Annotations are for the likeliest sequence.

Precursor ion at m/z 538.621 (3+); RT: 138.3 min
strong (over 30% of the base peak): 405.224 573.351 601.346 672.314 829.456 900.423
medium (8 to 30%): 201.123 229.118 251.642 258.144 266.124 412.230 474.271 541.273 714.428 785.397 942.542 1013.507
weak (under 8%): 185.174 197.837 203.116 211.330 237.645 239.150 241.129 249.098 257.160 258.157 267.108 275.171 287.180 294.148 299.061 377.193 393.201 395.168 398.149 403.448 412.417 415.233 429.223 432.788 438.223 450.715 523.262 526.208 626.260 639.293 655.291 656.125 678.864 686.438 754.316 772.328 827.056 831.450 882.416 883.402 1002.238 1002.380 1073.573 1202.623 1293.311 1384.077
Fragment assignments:
201.123: internal-ID-CO
203.116: b3^2
229.118: internal-ID
241.129: b2-NH3
249.098: internal-EH-H2O
251.642: b4^2
257.160: y2-H2O
258.144: y2-NH3
258.157: b2
266.124: internal-HQ
267.108: internal-EH
275.171: y2
393.201: y6^2
395.168: internal-EHQ
398.149: internal-MEH
405.224: b3
412.230: y3
415.233: b7^2
450.715: y7^2
523.262: y4-H2O
526.208: internal-MEHQ
541.273: y4
573.351: a5
601.346: b5
655.291: y5-NH3
672.314: y5
686.438: a6
714.428: b6
785.397: y6
829.456: b7
882.416: y7-H2O
883.402: y7-NH3
900.423: y7
942.542: b8
1013.507: y8
1073.573: b9
1202.623: b10
Peptide candidates:
1. TRFPVIDLMEHQK - almost certain
PTMs: none | Formula: C72H116N20O20S | Share of listed intensity explained: 85% | Cleavages seen: 10 of 12 | Protein: CTP synthase (pyrG, P59040) | Residues whose order the peaks leave open: T1-R2, Q12-K13

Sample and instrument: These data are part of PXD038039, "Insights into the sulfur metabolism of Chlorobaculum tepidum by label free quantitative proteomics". Derived from Chlorobaculum tepidum TLS. Experimental condition: material: whole cell lysate; time: 20 hours post incubation. enzyme=trypsin. Frag. method: HCD.